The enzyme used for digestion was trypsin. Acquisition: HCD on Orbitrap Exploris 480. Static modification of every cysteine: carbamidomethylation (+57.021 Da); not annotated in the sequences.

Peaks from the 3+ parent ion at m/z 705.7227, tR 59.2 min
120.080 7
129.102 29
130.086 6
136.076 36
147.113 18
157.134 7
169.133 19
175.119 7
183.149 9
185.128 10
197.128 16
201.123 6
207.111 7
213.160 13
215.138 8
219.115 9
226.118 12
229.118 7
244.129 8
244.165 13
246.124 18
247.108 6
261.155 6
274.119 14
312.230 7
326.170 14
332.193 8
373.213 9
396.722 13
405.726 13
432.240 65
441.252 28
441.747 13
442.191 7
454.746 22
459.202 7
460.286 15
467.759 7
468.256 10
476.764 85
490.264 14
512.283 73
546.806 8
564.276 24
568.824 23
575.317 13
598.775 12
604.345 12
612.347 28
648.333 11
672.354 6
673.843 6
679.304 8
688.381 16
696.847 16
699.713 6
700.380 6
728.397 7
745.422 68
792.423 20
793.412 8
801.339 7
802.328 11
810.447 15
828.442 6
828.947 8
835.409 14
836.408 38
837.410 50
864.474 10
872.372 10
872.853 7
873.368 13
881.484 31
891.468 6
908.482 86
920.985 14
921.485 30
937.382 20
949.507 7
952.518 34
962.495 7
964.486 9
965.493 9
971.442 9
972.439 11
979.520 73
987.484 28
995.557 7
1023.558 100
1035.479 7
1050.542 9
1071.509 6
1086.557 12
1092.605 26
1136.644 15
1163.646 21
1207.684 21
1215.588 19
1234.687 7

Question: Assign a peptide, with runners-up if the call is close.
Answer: RIVNEPTAAALAYGIDKANK
Posterior probability: 99%
Alternative assignments: none

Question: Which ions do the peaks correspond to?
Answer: {"129.102": "y1-H2O", "130.086": "y1-NH3", "136.076": "Y immonium", "147.113": "y1", "157.134": "AL-CO internal", "185.128": "AL internal", "201.123": "ID-CO internal", "213.160": "IV internal", "229.118": "ID internal", "244.129": "y2-NH3", "261.155": "y2", "332.193": "y3", "373.213": "y7++", "396.722": "b7-H2O++", "405.726": "b7++", "432.240": "b8-H2O++", "442.191": "NEPT internal", "454.746": "y8++", "460.286": "y4", "467.759": "b9-H2O++", "476.764": "b9++", "490.264": "y9++", "512.283": "b10++", "546.806": "y10++", "568.824": "b11++", "575.317": "y5", "604.345": "b12++", "612.347": "b5", "699.713": "precursor-H2O+++", "728.397": "y7-NH3", "745.422": "y7", "793.412": "b7-NH3", "810.447": "b7", "828.442": "b16++", "828.947": "b16++ iso1", "881.484": "b8", "908.482": "y8", "952.518": "b9", "962.495": "y9-NH3", "979.520": "y9", "995.557": "a10", "1023.558": "b10", "1092.605": "y10", "1136.644": "b11", "1163.646": "y11", "1207.684": "b12", "1234.687": "y12"}